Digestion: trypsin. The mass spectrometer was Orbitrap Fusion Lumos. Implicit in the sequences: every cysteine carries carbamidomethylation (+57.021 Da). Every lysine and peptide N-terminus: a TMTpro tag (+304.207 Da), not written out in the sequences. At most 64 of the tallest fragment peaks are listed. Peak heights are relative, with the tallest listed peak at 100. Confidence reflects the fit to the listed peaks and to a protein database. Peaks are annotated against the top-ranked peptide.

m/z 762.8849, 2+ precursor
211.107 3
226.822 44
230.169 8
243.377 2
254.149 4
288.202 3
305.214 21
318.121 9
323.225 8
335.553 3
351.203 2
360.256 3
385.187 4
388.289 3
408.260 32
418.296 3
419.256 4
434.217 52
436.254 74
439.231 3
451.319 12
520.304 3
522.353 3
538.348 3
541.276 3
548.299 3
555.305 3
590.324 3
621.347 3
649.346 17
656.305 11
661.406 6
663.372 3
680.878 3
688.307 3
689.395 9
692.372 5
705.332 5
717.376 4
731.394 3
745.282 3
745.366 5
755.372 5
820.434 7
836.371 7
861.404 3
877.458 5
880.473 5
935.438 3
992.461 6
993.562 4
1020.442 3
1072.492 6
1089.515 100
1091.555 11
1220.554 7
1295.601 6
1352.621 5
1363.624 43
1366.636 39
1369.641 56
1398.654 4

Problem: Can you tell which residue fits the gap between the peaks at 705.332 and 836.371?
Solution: Delta = 131.039; match: methionine (M) (residue mass 131.040).

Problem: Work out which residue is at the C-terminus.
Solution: Arginine, R.

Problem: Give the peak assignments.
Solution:
434.217	y3
705.332	y6
836.371	y7
935.438	y8
992.461	y9
1089.515	y10
436.254	b1
590.324	b3
689.395	b4
820.434	b5
877.458	b6
1091.555	b8
318.121	y2-17
688.307	y6-17
1072.492	y10-17
408.260	a1
254.149	int(PGV)
385.187	int(PGVM)
541.276	int(PGVMGV)
305.214	cleaved tag

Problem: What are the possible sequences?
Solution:
#1 MPGVMGVDVCR (prob. 99%)